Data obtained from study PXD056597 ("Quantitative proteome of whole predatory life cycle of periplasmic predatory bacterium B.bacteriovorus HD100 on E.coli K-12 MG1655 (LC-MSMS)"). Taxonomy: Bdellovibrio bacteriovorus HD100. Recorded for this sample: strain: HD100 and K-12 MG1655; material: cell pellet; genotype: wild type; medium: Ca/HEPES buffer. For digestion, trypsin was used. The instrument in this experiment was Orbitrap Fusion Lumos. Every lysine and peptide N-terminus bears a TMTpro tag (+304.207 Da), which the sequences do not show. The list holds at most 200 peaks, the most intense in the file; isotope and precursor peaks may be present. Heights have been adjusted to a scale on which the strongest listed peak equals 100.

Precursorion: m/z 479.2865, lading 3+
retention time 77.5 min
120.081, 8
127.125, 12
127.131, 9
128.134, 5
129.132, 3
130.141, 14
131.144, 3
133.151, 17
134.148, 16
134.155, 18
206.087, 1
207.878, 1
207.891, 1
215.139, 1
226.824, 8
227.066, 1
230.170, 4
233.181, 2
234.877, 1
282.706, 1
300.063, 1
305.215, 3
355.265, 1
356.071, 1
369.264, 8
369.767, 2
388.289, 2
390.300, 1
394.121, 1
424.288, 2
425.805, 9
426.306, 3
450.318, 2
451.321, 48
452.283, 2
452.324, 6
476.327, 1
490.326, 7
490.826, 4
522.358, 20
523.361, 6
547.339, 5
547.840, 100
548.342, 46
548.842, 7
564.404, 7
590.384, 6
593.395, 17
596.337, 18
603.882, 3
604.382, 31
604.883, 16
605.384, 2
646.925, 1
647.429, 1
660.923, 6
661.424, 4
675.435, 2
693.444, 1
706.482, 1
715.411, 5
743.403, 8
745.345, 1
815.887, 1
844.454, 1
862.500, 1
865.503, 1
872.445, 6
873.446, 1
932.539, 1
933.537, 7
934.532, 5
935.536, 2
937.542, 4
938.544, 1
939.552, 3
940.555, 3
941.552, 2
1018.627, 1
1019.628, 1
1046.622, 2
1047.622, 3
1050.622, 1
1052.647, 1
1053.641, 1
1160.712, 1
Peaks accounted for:
451.321 y1 +K
564.404 y2 +L
282.706 y2 2+
693.444 y3 +E
452.283 b1 +F
596.337 b3 +SG
743.403 b4 +F
872.445 b5 +E
675.435 y3-H2O
424.288 a1
715.411 a4
844.454 a5
120.081 immonium F
305.215 whole tag
127.125 tag reporter
127.131 tag reporter
128.134 tag reporter
129.132 tag reporter
130.141 tag reporter
131.144 tag reporter
133.151 tag reporter
134.148 tag reporter
134.155 tag reporter
452.324 y1 isotope
873.446 b5 isotope
Match: FSGFELK
Certainty: confident, 98%
Monoisotopic mass: 1434.8368 Da
Error: +0.6 ppm
Intensity explained: 36%
Cleavages seen: 5 of 6
Precursor neutral mass: 1434.838 Da